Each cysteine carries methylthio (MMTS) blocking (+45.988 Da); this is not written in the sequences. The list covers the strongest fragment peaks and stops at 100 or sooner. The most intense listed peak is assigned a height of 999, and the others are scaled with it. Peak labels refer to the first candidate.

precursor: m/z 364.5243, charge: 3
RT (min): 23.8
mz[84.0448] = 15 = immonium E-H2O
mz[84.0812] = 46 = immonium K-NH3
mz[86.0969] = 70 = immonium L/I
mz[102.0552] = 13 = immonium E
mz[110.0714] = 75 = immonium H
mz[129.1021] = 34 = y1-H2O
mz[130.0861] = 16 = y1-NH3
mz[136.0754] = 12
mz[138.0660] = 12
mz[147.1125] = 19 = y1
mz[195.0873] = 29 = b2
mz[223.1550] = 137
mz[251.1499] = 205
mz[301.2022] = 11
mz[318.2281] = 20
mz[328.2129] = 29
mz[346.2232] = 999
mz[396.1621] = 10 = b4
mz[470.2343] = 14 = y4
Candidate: GHNSIIGHEK
Assignment confidence: probable, 90%
Matched intensity: 19%
Bonds covered: 4 of 9
Source protein: ATP-dependent RNA helicase MAK5 (MAK5, P38112)
Order not shown by the fragments: G1-H2, N3-S4, G7-E9

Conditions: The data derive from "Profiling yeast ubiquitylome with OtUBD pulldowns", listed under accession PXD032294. Organism of origin: Saccharomyces cerevisiae. Sample details: material: whole cell lysate, affinity pulldown eluate; medium: YPD; time: mid-exponential phase. Proteins were cut into peptides with trypsin. Acquisition was done on Q Exactive.